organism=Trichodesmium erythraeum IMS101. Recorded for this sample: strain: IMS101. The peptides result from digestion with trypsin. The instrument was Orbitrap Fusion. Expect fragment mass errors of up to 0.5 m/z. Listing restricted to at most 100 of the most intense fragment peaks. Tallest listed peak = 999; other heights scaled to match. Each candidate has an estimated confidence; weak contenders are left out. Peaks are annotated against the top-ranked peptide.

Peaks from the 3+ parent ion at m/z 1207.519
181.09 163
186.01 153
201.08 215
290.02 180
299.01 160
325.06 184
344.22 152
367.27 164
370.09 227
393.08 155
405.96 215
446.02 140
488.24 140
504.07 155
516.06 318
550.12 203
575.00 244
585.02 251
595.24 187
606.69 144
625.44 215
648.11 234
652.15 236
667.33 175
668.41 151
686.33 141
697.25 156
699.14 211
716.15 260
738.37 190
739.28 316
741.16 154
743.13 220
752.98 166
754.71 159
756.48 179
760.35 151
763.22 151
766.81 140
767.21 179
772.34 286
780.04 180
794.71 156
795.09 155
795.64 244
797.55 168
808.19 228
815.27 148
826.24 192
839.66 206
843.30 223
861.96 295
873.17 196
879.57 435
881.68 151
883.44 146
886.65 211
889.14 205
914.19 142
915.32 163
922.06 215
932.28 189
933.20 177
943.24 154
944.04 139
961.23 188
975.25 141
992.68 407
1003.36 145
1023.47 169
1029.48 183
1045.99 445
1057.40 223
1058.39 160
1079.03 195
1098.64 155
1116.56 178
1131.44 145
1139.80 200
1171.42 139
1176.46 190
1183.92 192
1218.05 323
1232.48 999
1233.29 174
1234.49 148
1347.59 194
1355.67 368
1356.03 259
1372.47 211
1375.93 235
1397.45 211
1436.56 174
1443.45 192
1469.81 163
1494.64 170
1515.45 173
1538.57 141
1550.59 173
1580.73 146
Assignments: 290.02 -> y2 +DR, 446.02 -> y4 +GV, 1232.48 -> y12, 1436.56 -> y14 +GM[+15.9949], 975.25 -> y19++, 201.08 -> b2 +EA, 488.24 -> b5 +GDD, 992.68 -> b18++, 1003.36 -> y10-H2O, 1218.05 -> y23-H2O++, 1233.29 -> y12 isotope
Proposed peptides:
#1 EAGDDEAHPMDEDFIQALSLGM[+15.9949]PNC[+57.0215]GGMGIGVDR, about even
#2 EAGDDEAHPM[+15.9949]DEDFIQALSLGMPNC[+57.0215]GGMGIGVDR, less likely
Organism: Trichodesmium erythraeum